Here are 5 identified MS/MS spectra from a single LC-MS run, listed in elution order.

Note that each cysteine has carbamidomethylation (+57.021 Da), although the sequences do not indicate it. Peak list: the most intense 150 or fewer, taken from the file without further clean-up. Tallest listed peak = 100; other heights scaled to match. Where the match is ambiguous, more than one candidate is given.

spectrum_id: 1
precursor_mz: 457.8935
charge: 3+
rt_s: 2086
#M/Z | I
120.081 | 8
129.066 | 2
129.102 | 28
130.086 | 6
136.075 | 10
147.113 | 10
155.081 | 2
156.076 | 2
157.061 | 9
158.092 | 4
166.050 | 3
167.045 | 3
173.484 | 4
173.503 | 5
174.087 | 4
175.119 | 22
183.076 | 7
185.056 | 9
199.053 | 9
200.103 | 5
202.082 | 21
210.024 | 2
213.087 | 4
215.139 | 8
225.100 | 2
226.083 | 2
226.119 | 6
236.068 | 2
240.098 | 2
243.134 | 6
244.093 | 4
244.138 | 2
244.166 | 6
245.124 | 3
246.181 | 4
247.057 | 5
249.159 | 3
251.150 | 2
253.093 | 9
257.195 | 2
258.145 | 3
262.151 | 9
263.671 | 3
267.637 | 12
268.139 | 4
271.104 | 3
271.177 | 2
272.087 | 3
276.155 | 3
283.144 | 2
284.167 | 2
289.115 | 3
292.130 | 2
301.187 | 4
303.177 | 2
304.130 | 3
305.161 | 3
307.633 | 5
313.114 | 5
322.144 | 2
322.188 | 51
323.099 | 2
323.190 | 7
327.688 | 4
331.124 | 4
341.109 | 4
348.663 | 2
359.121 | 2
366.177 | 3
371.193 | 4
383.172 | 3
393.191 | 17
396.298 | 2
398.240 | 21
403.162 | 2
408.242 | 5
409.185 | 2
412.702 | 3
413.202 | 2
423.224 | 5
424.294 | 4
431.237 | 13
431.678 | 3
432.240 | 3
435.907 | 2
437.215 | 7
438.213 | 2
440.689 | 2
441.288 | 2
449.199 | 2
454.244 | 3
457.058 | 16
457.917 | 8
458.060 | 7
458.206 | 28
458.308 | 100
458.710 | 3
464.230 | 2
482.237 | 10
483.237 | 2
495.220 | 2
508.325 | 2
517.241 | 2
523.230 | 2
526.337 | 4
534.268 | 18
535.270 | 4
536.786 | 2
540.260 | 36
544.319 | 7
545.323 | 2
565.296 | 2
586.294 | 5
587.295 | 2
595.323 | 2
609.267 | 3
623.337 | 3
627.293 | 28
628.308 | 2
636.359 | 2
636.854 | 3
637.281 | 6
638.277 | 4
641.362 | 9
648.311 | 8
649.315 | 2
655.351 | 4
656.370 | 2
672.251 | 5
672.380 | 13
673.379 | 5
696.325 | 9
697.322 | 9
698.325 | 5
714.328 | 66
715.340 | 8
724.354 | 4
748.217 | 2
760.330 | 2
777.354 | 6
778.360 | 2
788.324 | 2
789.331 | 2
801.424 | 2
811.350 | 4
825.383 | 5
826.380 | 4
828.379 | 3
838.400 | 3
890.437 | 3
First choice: TKDHLENPDFR 98%
Fragment assignments: [(175.119, "y1"), (322.188, "y2"), (437.215, "y3"), (534.268, "y4"), (267.637, "y4^2"), (648.311, "y5"), (777.354, "y6"), (890.437, "y7"), (482.237, "b4"), (595.323, "b5"), (838.400, "b7"), (158.092, "y1-NH3"), (305.161, "y2-NH3"), (517.241, "y4-NH3"), (760.330, "y6-NH3"), (627.293, "y10-NH3^2"), (464.230, "b4-H2O"), (454.244, "a4"), (366.177, "int(DHL)"), (495.220, "int(DHLE)"), (120.081, "immonium F"), (268.139, "y4^2 iso1"), (323.190, "y2 iso1"), (483.237, "b4 iso1"), (535.270, "y4 iso1"), (649.315, "y5 iso1"), (778.360, "y6 iso1")]
Apparently also in the isolation window: LEQLGAQR (2+), giving b2 243.134, y2 303.177, b3 371.193, y4 431.237, y5 544.319, y6 672.380, y7 801.424

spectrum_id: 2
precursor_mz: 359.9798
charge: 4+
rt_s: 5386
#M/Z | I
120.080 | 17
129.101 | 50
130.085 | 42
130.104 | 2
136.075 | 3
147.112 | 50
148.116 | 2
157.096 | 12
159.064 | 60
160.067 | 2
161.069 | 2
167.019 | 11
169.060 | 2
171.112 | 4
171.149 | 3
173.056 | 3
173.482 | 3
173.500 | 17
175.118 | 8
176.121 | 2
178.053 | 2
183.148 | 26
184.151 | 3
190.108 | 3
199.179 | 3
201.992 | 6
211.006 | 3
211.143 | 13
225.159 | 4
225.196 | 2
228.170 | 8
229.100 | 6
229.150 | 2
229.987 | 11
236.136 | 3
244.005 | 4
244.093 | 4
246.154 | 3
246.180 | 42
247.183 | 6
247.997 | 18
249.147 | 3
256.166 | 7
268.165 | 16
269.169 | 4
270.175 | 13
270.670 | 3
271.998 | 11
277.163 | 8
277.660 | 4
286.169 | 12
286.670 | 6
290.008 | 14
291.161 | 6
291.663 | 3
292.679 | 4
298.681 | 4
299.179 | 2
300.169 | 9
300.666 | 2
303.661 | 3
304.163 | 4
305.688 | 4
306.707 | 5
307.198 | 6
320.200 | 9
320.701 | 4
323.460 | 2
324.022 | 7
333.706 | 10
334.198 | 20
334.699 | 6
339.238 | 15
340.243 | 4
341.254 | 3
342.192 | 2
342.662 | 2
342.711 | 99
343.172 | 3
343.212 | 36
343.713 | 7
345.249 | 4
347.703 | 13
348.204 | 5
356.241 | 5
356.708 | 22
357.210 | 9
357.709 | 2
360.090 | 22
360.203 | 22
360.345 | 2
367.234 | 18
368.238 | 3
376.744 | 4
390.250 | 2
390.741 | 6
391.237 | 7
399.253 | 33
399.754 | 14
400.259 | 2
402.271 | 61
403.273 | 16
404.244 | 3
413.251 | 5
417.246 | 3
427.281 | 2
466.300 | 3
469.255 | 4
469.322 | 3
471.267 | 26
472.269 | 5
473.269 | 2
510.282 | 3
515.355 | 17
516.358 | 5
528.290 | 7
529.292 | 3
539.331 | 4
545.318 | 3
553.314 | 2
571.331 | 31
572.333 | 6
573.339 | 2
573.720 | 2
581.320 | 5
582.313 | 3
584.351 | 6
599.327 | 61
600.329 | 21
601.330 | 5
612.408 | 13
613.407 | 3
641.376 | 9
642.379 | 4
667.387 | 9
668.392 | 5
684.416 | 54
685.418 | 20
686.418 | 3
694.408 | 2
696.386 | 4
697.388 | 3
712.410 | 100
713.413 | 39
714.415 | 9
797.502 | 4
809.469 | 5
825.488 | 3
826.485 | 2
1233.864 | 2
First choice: RKADGALLPIGVVK 99%
Fragment assignments: [(147.112, "y1"), (246.180, "y2"), (345.249, "y3"), (402.271, "y4"), (515.355, "y5"), (612.408, "y6"), (306.707, "y6^2"), (356.241, "b3"), (471.267, "b4"), (236.136, "b4^2"), (528.290, "b5"), (599.327, "b6"), (300.169, "b6^2"), (712.410, "b7"), (356.708, "b7^2"), (825.488, "b8"), (413.251, "b8^2"), (129.101, "y1-H2O"), (130.085, "y1-NH3"), (228.170, "y2-H2O"), (510.282, "b5-H2O"), (581.320, "b6-H2O"), (291.161, "b6-H2O^2"), (347.703, "b7-H2O^2"), (404.244, "b8-H2O^2"), (571.331, "a6"), (684.416, "a7"), (797.502, "a8"), (244.093, "int(ADG)"), (256.166, "int(GVV)"), (268.165, "int(PIG)"), (367.234, "int(PIGV)"), (466.300, "int(PIGVV)"), (130.104, "y1-H2O iso1"), (148.116, "y1 iso1"), (247.183, "y2 iso1"), (269.169, "int(PIG) iso1"), (291.663, "b6-H2O^2 iso1"), (348.204, "b7-H2O^2 iso1"), (357.210, "b7^2 iso1"), (357.709, "b7^2 iso2"), (368.238, "int(PIGV) iso1"), (403.273, "y4 iso1"), (472.269, "b4 iso1"), (473.269, "b4 iso2"), (516.358, "y5 iso1"), (529.292, "b5 iso1"), (572.333, "a6 iso1"), (573.339, "a6 iso2"), (600.329, "b6 iso1"), (601.330, "b6 iso2"), (613.407, "y6 iso1"), (685.418, "a7 iso1"), (686.418, "a7 iso2"), (713.413, "b7 iso1"), (714.415, "b7 iso2"), (826.485, "b8 iso1")]

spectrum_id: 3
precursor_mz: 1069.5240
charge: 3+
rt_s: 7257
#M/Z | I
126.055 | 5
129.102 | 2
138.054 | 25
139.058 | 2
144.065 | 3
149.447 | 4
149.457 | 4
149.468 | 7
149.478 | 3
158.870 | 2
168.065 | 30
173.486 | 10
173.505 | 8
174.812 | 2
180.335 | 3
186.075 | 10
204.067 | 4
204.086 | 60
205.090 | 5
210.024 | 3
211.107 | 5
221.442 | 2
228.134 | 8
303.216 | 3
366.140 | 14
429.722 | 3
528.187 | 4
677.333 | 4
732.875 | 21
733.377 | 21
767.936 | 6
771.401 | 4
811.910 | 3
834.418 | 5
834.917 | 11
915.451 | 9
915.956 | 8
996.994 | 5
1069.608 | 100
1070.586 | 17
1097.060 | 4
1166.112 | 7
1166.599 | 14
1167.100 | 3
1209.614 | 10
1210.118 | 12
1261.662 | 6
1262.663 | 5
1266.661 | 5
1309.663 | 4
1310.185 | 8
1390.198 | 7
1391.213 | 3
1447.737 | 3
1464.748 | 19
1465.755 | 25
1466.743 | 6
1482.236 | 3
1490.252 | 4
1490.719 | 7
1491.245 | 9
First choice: VQSNCSLSPIQYLTDDKTSAQVSLTEGHK 90%
Fragment assignments: [(771.401, "y7"), (915.451, "y17^2"), (996.994, "y18^2"), (1166.112, "y21^2"), (1209.614, "y22^2"), (1309.663, "y24^2"), (228.134, "b2"), (1490.719, "b13"), (129.102, "y1-H2O"), (211.107, "b2-NH3"), (915.956, "y17^2 iso1"), (1210.118, "y22^2 iso1")]

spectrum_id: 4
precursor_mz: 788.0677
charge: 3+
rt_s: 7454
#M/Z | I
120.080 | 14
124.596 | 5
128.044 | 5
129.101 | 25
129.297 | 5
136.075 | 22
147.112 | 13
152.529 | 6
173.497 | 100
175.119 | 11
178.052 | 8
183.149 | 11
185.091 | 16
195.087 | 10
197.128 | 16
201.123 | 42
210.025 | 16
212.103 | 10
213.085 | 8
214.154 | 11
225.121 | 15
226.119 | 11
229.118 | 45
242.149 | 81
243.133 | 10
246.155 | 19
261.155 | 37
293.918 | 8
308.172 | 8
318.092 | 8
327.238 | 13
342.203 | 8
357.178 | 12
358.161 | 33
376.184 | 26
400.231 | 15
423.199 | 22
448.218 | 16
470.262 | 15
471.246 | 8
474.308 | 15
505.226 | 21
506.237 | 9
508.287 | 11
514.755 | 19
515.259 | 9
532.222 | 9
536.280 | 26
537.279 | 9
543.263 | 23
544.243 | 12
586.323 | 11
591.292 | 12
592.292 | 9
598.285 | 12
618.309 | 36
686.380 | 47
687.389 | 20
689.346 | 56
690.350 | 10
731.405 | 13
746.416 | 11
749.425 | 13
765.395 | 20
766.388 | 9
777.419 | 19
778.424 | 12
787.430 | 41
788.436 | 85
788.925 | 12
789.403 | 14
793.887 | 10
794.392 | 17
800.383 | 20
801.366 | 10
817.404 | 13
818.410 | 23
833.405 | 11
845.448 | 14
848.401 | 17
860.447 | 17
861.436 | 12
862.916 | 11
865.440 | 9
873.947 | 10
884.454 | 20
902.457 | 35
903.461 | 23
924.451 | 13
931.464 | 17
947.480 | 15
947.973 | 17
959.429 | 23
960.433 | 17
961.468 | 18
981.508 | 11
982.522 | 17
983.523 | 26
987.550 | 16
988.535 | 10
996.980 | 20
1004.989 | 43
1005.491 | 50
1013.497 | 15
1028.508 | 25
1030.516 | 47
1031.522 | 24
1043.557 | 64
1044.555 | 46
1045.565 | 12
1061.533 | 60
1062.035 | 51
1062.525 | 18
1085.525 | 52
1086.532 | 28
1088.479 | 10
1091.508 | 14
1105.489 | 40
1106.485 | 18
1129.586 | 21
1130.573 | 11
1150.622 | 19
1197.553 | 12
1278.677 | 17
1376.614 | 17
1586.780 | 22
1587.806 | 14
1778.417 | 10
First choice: DLFNKLEAQSSVQDTPDIVSR 99%
Fragment assignments: [(175.119, "y1"), (474.308, "y4"), (686.380, "y6"), (902.457, "y8"), (1030.516, "y9"), (1129.586, "y10"), (229.118, "b2"), (376.184, "b3"), (731.405, "b6"), (860.447, "b7"), (884.454, "y8-H2O"), (1013.497, "y9-NH3"), (1085.525, "b20-H2O^2"), (201.123, "a2"), (120.080, "immonium F"), (687.389, "y6 iso1"), (903.461, "y8 iso1"), (1031.522, "y9 iso1")]
Apparently also in the isolation window: AGILDLGHPIYQGPNQALEDNK (3+), giving y1 147.112, b3 242.149, y2 261.155, b5 470.262, y4 505.226, y5 618.309, y6 689.346, b8 777.419, y7 817.404, b11 1150.622, b12 1278.677, y14 1586.780

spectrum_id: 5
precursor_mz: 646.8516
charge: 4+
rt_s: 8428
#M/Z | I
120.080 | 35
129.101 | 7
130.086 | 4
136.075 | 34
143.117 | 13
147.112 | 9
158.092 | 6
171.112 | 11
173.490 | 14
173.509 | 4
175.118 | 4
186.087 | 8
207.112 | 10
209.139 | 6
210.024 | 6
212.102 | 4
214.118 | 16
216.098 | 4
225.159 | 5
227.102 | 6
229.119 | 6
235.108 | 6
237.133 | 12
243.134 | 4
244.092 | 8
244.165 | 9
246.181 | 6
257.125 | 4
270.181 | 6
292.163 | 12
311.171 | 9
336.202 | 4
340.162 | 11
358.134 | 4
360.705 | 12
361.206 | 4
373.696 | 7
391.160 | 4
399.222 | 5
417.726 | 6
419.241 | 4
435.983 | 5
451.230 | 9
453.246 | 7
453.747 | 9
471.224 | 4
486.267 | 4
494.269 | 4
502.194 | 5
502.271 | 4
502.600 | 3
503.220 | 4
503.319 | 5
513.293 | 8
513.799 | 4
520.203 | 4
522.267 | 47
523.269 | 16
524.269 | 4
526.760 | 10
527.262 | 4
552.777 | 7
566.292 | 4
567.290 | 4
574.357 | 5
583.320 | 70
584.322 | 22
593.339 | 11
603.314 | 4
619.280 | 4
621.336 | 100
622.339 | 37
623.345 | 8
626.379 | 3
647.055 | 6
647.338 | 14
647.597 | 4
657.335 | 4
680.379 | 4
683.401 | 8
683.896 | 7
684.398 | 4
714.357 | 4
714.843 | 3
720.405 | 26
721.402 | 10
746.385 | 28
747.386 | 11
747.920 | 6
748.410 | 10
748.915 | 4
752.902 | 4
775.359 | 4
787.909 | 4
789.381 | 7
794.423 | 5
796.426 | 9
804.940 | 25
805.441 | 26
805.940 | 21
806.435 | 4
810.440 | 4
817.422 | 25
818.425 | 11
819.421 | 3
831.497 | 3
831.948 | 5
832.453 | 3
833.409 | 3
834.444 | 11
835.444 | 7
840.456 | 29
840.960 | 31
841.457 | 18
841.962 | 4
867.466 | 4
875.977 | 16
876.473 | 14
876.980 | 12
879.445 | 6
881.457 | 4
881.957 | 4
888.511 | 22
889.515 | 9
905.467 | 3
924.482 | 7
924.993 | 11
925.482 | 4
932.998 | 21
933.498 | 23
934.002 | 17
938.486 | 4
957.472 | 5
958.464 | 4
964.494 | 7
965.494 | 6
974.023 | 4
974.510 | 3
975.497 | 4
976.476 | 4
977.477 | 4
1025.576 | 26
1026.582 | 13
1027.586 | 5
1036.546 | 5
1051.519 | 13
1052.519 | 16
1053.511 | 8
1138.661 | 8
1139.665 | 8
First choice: HVVDAVVNAANENLLHGSGLAGSLVK 99%
Fragment assignments: [(147.112, "y1"), (246.181, "y2"), (503.319, "y5"), (574.357, "y6"), (831.497, "y9"), (888.511, "y10"), (1025.576, "y11"), (513.293, "y11^2"), (1138.661, "y12"), (626.379, "y13^2"), (683.401, "y14^2"), (747.920, "y15^2"), (804.940, "y16^2"), (840.456, "y17^2"), (875.977, "y18^2"), (932.998, "y19^2"), (237.133, "b2"), (336.202, "b3"), (451.230, "b4"), (522.267, "b5"), (621.336, "b6"), (311.171, "b6^2"), (720.405, "b7"), (360.705, "b7^2"), (834.444, "b8"), (417.726, "b8^2"), (453.246, "b9^2"), (566.292, "b16^3"), (129.101, "y1-H2O"), (130.086, "y1-NH3"), (796.426, "y16-NH3^2"), (831.948, "y17-NH3^2"), (867.466, "y18-NH3^2"), (924.482, "y19-NH3^2"), (974.023, "y20-NH3^2"), (817.422, "b8-NH3"), (209.139, "a2"), (494.269, "a5"), (593.339, "a6"), (158.092, "int(NA-CO)"), (186.087, "int(NA)"), (214.118, "int(VN)"), (216.098, "int(AGS)"), (244.092, "int(NE)"), (257.125, "int(NAA)"), (358.134, "int(NEN)"), (361.206, "b7^2 iso1"), (513.799, "y11^2 iso1"), (523.269, "b5 iso1"), (524.269, "b5 iso2"), (622.339, "b6 iso1"), (623.345, "b6 iso2"), (721.402, "b7 iso1"), (805.441, "y16^2 iso1"), (805.940, "y16^2 iso2"), (806.435, "y16^2 iso3"), (818.425, "b8-NH3 iso1"), (832.453, "y17-NH3^2 iso1"), (835.444, "b8 iso1"), (840.960, "y17^2 iso1"), (841.457, "y17^2 iso2"), (841.962, "y17^2 iso3"), (876.473, "y18^2 iso1"), (876.980, "y18^2 iso2"), (889.515, "y10 iso1"), (933.498, "y19^2 iso1"), (934.002, "y19^2 iso2"), (1026.582, "y11 iso1"), (1027.586, "y11 iso2"), (1139.665, "y12 iso1")]
Apparently also in the isolation window: GLVEFQDVSFAYPNQPK (3+), giving b2 171.112, y2 244.165, b3 270.181, b4 399.222, y4 486.267, y5 583.320, y6 746.385, b7 789.381, y8 964.494, y9 1051.519

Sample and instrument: The sample under study is from Mus musculus. The protease used was trypsin. MS/MS on Orbitrap Fusion Lumos, fragmentation by HCD.